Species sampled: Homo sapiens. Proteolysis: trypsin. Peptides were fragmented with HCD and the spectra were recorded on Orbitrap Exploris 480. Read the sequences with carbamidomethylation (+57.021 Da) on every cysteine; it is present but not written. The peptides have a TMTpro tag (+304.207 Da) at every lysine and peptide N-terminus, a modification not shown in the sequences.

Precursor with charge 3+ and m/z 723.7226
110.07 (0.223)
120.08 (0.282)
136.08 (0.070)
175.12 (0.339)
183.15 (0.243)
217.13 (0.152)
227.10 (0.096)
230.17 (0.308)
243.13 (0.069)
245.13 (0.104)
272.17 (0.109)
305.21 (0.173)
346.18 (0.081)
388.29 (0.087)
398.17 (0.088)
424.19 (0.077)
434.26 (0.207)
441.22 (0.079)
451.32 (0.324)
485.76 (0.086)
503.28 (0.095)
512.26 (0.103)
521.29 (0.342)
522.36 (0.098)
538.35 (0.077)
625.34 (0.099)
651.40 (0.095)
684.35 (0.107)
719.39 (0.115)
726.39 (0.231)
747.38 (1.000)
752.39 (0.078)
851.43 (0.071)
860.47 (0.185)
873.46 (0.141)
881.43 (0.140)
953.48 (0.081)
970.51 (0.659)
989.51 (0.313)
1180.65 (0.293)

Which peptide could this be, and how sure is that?
ESPEIEPLPFTLAHER
Posterior probability: 0.99
Next best: none

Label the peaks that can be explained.
747.38: b4
970.51: y8
521.29: b2
175.12: y1
989.51: b6
1180.65: y10
120.08: imm. F
726.39: y6
110.07: imm. H
434.26: b1
860.47: b5
305.21: whole tag
217.13: int(PF-CO)
873.46: y7
719.39: a4
245.13: int(PF)
512.26: y4
625.34: y5
227.10: int(PE)
503.28: b2-H2O
485.76: y8^2
346.18: int(PFT)
953.48: y8-NH3
441.22: y3
424.19: y3-NH3
243.13: int(EI)

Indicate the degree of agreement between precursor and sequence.
Since the calculated m/z is 723.7219, the error works out to +1.0 ppm.

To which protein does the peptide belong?
Dual E2 ubiquitin-conjugating enzyme/E3 ubiquitin-protein ligase BIRC6 (BIRC6, Q9NR09), residues 2312 to 2327.